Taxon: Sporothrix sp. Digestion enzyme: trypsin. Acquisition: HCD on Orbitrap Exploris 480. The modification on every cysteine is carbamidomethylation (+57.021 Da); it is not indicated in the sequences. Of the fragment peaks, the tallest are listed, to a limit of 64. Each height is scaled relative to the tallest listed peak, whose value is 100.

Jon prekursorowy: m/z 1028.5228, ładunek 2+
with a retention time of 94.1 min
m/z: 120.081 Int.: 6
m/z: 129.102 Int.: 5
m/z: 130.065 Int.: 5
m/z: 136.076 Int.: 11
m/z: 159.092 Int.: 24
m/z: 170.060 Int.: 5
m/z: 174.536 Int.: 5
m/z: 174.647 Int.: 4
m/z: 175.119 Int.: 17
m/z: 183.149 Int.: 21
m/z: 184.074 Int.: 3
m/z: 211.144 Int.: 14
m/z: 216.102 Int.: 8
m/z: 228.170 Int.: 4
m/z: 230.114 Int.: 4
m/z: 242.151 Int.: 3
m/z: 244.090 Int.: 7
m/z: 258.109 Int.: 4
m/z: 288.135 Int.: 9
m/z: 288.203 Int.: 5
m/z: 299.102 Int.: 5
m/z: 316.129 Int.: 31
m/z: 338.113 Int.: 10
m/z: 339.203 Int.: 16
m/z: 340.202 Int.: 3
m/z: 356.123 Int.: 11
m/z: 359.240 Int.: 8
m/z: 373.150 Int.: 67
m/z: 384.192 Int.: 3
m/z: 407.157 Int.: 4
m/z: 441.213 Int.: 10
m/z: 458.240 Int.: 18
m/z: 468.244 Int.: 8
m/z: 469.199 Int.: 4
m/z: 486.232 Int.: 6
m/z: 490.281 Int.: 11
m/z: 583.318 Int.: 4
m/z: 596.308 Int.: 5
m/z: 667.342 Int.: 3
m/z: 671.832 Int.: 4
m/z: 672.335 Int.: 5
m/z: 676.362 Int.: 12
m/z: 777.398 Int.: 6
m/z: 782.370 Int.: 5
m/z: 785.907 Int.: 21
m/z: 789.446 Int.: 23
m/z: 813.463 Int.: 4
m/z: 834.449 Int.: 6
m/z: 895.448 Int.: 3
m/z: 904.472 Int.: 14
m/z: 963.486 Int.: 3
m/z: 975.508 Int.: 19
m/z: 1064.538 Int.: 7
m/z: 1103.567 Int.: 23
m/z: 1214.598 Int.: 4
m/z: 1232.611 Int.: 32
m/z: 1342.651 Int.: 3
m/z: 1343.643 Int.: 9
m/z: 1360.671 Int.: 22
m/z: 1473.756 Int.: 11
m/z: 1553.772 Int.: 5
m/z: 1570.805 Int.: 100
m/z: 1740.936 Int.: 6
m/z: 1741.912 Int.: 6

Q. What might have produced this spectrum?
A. WEGLPLQEQADLWMALR
Match confidence: 99%
Competing matches: none close

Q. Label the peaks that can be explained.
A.
159.09  imm W
175.12  y1
183.15  int. LP-CO
211.14  int. LP
230.11  int. QE-CO
242.15  int. LQ
258.11  int. QE
288.14  a2
288.20  y2
316.13  b2
339.20  int. PLQ
359.24  y3
373.15  b3
458.24  a4
468.24  int. PLQE
486.23  b4
490.28  y4
596.31  int. PLQEQ
667.34  int. PLQEQA
671.83  y11-H2O²⁺
672.34  y11-H2O²⁺ isotope
676.36  y5
777.40  y13-NH3²⁺
785.91  y13²⁺
789.45  y6
904.47  y7
975.51  y8
1103.57  y9
1214.60  y10-H2O
1232.61  y10
1342.65  y11-H2O
1343.64  y11-NH3
1360.67  y11
1473.76  y12
1553.77  y13-NH3
1570.81  y13